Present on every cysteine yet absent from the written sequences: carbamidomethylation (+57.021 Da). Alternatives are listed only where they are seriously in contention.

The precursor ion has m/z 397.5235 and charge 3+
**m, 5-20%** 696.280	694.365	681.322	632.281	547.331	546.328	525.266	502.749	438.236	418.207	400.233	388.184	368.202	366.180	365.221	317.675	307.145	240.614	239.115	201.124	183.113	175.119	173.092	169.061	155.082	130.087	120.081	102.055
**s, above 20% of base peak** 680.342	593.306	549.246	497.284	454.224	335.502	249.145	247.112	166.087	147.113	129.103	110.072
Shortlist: {"EGPGDTHPPQR": "very strong, 99%"}
Formula: C49H75N17O18 | Calculated monoisotopic mass: 1189.5476 Da | Explained intensity: 40% | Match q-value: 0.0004 | Protein match: Ribosomal RNA processing 7 homolog A (RRP7A, A0A8V0YB77) | Protein positions: 43-53 | Precursor neutral mass: 1189.549 Da | Residues the ladder does not order: E1-G2, G4-D5, P9-Q10
Peak annotations: a1 102.055, immonium H 110.072, b2-H2O 169.061, y1 175.119, y4 2+ 249.145, y5 2+ 317.675, y9 3+ 335.502, y6 2+ 368.202, y3 400.233, y8 2+ 454.224, y4 497.284, y9 2+ 502.749

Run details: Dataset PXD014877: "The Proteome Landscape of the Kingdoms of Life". Digestion protease: trypsin. Recorded with HCD fragmentation (instrument: Q Exactive).